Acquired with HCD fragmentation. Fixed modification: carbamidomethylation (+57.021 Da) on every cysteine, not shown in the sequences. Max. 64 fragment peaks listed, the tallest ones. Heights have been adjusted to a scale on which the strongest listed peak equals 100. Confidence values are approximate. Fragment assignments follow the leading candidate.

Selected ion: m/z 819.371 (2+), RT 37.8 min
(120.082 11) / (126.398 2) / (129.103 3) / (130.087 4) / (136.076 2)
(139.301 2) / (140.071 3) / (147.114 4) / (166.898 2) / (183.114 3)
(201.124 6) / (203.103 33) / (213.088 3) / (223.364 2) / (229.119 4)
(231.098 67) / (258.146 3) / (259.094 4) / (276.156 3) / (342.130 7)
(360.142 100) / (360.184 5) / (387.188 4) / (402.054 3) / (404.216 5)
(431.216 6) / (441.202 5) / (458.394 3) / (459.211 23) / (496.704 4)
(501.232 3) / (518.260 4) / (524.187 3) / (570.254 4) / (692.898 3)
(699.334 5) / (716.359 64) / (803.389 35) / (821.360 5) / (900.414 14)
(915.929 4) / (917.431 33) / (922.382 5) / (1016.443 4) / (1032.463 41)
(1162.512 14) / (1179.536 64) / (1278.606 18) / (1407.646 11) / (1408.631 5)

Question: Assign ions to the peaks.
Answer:
* 147.114 = y1 +K
* 276.156 = y2 +E
* 404.216 = y3 +Q
* 518.260 = y4 +N
* 716.359 = y6 +PT
* 803.389 = y7 +S
* 917.431 = y8 +N
* 1032.463 = y9 +N(deam)
* 1179.536 = y10 +F
* 1278.606 = y11 +V
* 1407.646 = y12 +E
* 231.098 = b2 +TE
* 360.142 = b3 +E
* 459.211 = b4 +V
* 922.382 = b8
* 129.103 = y1-H2O
* 130.087 = y1-NH3
* 258.146 = y2-H2O
* 387.188 = y3-NH3
* 501.232 = y4-NH3
* 699.334 = y6-NH3
* 900.414 = y8-NH3
* 1162.512 = y10-NH3
* 213.088 = b2-H2O
* 342.130 = b3-H2O
* 441.202 = b4-H2O
* 203.103 = a2
* 431.216 = a4
* 201.124 = int(EV-CO)
* 229.119 = int(EV)
* 259.094 = int(EE)
* 570.254 = int(PTNQE)
* 120.082 = imm. F

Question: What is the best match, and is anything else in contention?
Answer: {"TEEVFN(deam)NSPTNQEK": 0.95}